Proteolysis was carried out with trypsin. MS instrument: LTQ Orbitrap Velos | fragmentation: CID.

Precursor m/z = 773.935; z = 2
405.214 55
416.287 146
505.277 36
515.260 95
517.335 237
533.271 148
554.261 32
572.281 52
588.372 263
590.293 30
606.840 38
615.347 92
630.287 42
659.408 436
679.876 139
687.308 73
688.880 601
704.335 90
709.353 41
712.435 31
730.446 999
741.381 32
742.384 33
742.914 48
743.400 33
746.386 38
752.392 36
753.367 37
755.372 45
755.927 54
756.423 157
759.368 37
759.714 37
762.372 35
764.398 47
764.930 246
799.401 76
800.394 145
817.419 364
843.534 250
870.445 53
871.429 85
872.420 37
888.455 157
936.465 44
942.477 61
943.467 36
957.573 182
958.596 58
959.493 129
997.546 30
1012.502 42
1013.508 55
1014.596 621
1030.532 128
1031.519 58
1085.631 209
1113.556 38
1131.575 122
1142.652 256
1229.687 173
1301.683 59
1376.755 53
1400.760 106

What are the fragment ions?
b4: 405.214
y4: 416.287
a6: 505.277
b6-H2O: 515.260
y5: 517.335
b6: 533.271
b7-H2O: 572.281
y6: 588.372
b7: 590.293
y14-NH3²⁺: 606.840
y14²⁺: 615.347
y7: 659.408
y15-H2O²⁺: 679.876
b8-NH3: 687.308
y15²⁺: 688.880
b8: 704.335
y8-H2O: 712.435
y8: 730.446
precursor-H2O²⁺: 764.930
b9-H2O: 799.401
b9-NH3: 800.394
b9: 817.419
y9: 843.534
b10-H2O: 870.445
b10-NH3: 871.429
b10: 888.455
b11-NH3: 942.477
y10: 957.573
b11: 959.493
b12-NH3: 1013.508
y11: 1014.596
b12: 1030.532
y12: 1085.631
b13: 1131.575
y13: 1142.652
y14: 1229.687
b15: 1301.683
y15: 1376.755
b16: 1400.760

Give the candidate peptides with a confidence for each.
AVFSGAGNIAAATGLVK
ID confidence: 99%
Alternatives: none found